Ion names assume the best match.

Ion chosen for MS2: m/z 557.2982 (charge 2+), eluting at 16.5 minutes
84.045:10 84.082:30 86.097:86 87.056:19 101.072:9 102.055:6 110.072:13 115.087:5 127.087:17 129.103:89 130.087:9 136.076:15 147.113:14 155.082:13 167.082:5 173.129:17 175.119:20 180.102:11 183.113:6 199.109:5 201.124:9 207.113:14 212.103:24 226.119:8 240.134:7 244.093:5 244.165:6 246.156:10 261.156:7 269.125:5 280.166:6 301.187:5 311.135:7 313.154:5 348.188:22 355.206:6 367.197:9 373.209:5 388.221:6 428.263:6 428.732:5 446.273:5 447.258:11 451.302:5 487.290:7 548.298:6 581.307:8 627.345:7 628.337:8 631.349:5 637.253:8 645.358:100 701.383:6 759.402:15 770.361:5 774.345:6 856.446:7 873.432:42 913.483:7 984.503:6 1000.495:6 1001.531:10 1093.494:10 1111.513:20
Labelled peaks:
645.358 y6
129.103 y1-H2O
86.097 L/I immonium
84.082 K-NH3 immonium
348.188 y3
87.056 N immonium
173.129 a2
759.402 y7
147.113 y1
447.258 y4
130.087 y1-NH3
201.124 b2
628.337 y6-NH3
261.156 y2
856.446 y8
240.134 b3-H2O
627.345 y6-H2O
913.483 y9
183.113 b2-H2O
548.298 y5
1000.495 y10
269.125 int. GPN
428.732 y8²⁺
313.154 int. NPT
Call: LSGPNPTVSNK
Reliability: 99%
Monoisotopic mass: 1112.5826 Da
Share of listed intensity explained: 56%
Bonds covered: 10 of 10
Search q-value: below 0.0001
Measured neutral mass: 1112.582 Da
Order taken from the database: none

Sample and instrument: The sample was obtained from Ovis aries. Sample conditions: material: primary lymphatic muscle cells (cultured); medium: DMEM high glucose with 10% fetal bovine serum; pooling: cells pooled from three sheep by leg of origin. Protease for the digest: trypsin. MS instrument: Q Exactive.